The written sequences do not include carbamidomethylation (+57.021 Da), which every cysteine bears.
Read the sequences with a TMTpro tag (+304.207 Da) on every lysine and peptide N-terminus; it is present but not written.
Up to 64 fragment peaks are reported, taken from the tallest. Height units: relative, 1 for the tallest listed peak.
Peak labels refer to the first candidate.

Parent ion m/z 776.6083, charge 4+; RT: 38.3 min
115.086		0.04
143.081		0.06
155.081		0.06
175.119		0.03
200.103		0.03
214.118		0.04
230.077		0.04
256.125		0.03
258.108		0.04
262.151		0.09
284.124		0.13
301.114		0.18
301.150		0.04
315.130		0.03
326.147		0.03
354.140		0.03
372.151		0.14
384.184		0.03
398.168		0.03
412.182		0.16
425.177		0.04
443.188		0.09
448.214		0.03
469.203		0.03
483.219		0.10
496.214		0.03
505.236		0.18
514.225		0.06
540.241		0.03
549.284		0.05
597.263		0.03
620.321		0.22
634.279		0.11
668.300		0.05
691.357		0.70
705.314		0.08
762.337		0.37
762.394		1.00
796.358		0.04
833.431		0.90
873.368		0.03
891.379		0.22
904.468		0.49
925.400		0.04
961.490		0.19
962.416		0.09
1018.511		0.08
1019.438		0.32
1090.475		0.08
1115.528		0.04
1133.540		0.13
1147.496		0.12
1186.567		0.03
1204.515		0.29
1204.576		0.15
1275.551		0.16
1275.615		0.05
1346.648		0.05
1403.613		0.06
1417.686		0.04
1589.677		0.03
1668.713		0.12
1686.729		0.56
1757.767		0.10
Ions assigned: internal AA-CO (115.086), internal AA (143.081), internal PG (155.081), y1 (175.119), internal QA (200.103), internal AAA (214.118), internal GGD (230.077), internal EQ (258.108), y2 (262.151), internal PGE (284.124), internal AGGD (301.114), internal GEQ (315.130), internal PGEQ (412.182), y4 (448.214), internal PGEQA (483.219), y5 (505.236), internal PGEQAG (540.241), b2 (549.284), b3 (620.321), y6 (634.279), b4 (691.357), y7 (705.314), y8 (762.337), b5 (762.394), b6 (833.431), y9-H2O (873.368), y9 (891.379), b7 (904.468), b8 (961.490), y10 (962.416), b9 (1018.511), y11 (1019.438), y12 (1090.475), b10-H2O (1115.528), b10 (1133.540), y13 (1147.496), b11-H2O (1186.567), y14 (1204.515), b11 (1204.576), y15 (1275.551), b12 (1275.615), b13 (1346.648), y16 (1403.613), b14 (1417.686), y18 (1589.677), y19-H2O (1668.713), y19 (1686.729), y20 (1757.767)
Suggested sequence: DEAAAAAGGDAAAAPGEQAGGAGAEGAEGGESR
Confidence in the match: 99%
Alternatives: none in contention
Modified residues: only the fixed ones; Cleavages seen: 29 of 32; From protein: Myristoylated alanine-rich C-kinase substrate (Marcks, P30009); Protein positions: 187-219; Observed mass: 3102.404 Da

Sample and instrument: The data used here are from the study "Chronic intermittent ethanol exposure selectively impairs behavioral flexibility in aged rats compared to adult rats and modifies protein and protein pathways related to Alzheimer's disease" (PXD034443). Material from Rattus norvegicus was analysed. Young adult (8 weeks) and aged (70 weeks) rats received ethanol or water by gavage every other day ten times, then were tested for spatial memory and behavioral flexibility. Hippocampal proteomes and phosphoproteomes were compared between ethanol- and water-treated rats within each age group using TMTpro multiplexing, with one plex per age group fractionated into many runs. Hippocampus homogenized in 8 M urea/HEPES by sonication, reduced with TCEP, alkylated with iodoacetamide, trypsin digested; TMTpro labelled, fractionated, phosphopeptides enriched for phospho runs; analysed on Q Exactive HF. Recorded for this sample: material: hippocampus; time: young adult (8 weeks old at start); tmt mix: ethanol gavage and water gavage rats; fraction: 19. Cleaved with trypsin. Data were collected on Q Exactive HF.